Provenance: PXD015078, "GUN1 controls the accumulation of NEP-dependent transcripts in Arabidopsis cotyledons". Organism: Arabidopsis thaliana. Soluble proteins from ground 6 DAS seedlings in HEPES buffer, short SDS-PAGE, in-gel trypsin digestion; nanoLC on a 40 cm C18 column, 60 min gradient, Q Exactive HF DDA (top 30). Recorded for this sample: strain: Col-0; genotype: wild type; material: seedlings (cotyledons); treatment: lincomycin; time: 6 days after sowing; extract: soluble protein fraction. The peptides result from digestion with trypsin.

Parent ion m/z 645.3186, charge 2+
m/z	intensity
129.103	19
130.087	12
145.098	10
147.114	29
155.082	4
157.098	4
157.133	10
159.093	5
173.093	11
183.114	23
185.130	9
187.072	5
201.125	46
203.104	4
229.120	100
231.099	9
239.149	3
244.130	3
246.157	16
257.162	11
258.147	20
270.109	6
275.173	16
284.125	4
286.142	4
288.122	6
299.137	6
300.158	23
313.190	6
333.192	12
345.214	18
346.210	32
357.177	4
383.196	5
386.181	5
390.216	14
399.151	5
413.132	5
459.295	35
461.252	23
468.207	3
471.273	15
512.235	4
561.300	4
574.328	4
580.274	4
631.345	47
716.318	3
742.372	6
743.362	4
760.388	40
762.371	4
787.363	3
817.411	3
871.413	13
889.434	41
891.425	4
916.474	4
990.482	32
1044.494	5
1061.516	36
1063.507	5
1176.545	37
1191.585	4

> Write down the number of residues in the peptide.
Number of residues: 12.

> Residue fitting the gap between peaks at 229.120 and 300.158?
Difference 71.038, in line with alanine (A) (residue mass 71.037).

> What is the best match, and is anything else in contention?
IDATEEGDLAQK (0.99)

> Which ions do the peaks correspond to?
  147.114 y1
  275.173 y2
  346.210 y3
  459.295 y4
  574.328 y5
  631.345 y6
  760.388 y7
  889.434 y8
  990.482 y9
  1061.516 y10
  1176.545 y11
  229.120 b2
  300.158 b3
  716.318 b7
  129.103 y1-H2O
  130.087 y1-NH3
  257.162 y2-H2O
  258.147 y2-NH3
  742.372 y7-H2O
  743.362 y7-NH3
  871.413 y8-H2O
  1044.494 y10-NH3
  383.196 b4-H2O
  512.235 b5-H2O
  201.125 a2
  145.098 int(AT-CO)
  155.082 int(AT-H2O)
  157.133 int(LA-CO)
  173.093 int(AT)
  185.130 int(LA)
  187.072 int(DA)
  203.104 int(TE-CO)
  231.099 int(TE)
  270.109 int(DAT-H2O)
  286.142 int(GDL)
  288.122 int(DAT)
  313.190 int(LAQ)
  357.177 int(GDLA)

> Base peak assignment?
m/z 229.120 represents b2, namely the first 2 residues (ID), charge 1+.

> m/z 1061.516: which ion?
The signal at m/z 1061.516 is annotated y10: the last 10 residues (ATEEGDLAQK), charge 1+.

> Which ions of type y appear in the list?
y1, y2, y3, y4, y5, y6, y7, y8, y9, y10 and y11.